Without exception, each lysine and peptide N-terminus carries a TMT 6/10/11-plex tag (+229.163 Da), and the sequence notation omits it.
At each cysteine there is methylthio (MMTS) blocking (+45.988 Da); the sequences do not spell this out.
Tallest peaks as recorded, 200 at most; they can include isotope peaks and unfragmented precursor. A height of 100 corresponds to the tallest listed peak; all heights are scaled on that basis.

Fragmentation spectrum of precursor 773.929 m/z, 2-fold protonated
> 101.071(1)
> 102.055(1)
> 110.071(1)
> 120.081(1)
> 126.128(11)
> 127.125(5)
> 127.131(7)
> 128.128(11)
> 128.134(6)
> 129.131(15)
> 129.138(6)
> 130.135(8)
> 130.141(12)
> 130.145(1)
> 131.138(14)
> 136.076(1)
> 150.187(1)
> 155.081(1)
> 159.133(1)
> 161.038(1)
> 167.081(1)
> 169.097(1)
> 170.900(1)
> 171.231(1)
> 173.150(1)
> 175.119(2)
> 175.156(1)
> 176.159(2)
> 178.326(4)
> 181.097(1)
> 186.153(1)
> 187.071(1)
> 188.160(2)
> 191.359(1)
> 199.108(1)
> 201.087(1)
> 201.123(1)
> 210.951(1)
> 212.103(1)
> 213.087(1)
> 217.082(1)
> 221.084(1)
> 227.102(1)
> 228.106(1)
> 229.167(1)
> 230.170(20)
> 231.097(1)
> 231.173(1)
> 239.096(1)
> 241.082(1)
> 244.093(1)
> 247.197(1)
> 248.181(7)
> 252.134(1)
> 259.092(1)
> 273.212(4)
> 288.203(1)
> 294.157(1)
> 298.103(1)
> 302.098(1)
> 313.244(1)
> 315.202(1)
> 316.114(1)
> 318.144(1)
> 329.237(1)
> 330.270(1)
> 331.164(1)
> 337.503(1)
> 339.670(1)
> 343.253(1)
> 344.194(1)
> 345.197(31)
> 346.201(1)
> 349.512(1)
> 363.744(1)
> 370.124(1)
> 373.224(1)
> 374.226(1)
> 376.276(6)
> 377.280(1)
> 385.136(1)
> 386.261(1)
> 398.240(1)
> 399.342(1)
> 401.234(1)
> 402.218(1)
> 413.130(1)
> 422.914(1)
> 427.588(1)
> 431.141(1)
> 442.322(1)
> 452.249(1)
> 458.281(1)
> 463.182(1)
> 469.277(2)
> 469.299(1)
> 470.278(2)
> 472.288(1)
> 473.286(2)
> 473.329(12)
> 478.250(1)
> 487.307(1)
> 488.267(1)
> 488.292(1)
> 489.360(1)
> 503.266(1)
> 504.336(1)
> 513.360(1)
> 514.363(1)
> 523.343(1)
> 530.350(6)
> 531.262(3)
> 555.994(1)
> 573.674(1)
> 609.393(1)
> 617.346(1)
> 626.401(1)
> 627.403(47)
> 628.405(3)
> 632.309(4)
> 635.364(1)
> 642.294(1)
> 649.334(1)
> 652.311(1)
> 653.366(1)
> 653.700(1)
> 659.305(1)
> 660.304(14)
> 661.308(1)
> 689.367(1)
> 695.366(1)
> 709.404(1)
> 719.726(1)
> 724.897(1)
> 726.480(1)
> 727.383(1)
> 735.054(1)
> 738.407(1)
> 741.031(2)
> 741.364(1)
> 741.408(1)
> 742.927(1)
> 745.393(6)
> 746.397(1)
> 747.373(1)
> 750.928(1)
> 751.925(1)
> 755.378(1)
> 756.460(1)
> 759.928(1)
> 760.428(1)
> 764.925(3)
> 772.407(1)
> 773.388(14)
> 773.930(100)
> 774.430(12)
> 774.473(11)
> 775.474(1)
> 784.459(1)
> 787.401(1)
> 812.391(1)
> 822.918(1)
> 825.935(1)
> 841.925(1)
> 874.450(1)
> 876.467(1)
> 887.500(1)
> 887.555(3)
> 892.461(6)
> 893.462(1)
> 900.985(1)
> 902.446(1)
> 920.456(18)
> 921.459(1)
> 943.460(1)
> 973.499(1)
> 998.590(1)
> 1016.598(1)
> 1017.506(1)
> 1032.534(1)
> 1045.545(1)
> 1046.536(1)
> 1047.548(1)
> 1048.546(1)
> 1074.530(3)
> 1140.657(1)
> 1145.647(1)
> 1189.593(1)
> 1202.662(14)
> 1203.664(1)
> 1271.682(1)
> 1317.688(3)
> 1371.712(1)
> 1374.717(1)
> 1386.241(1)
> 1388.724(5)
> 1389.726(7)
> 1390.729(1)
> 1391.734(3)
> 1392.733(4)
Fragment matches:
mz,ion
102.055,Imm-E
120.081,Imm-F
126.128,tag reporter
127.125,tag reporter
127.131,tag reporter
128.128,tag reporter
128.134,tag reporter
129.131,tag reporter
129.138,tag reporter
130.135,tag reporter
130.141,tag reporter
130.145,tag reporter
131.138,tag reporter
155.081,internal PG
187.071,internal GE
230.170,tag ion
231.097,internal EE-CO
231.173,tag ion isotope
241.082,internal EE-H2O
252.134,internal PGP
259.092,internal EE
298.103,internal GEE-H2O
316.114,internal GEE
345.197,b1
346.201,b1 isotope
376.276,y1
377.280,y1 isotope
402.218,b2
473.329,y2
503.266,a3
530.350,y3
531.262,b3
609.393,y4-H2O
627.403,y4
628.405,y4 isotope
632.309,a4
642.294,b4-H2O
660.304,b4
661.308,b4 isotope
755.378,b5-H2O
764.925,prec-H2O++
773.930,prec++
774.430,prec++ isotope
887.555,y6
892.461,a6
893.462,a6 isotope
902.446,b6-H2O
920.456,b6
921.459,b6 isotope
998.590,y7-H2O
1016.598,y7
1017.506,b7
1046.536,a8
1047.548,a8 isotope
1074.530,b8
1145.647,y8
1202.662,y9
1203.664,y9 isotope
Shortlist:
1) N(+0.98)GEEIFPGPK 0.99
Modifications: deamidation on N1
Molecular formula: C65[13C]8H113N13[15N]2O21
Calculated mass: 1545.8445 Da
Matched intensity: 75%
Bonds covered: 8 of 9
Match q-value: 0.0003
Observed mass: 1545.843 Da

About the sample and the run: The sample was taken from Mus musculus. Conditions of this sample: strain: C57BL/6J; material: quadriceps muscle; extract: TiO2 phosphopeptide enrichment (acetyl-lysine flow-through); sex: male; mixed groups: young, aged, aged + Corylin, pooled reference. Peptides were produced with trypsin as the protease. Recorded on Orbitrap Fusion Lumos.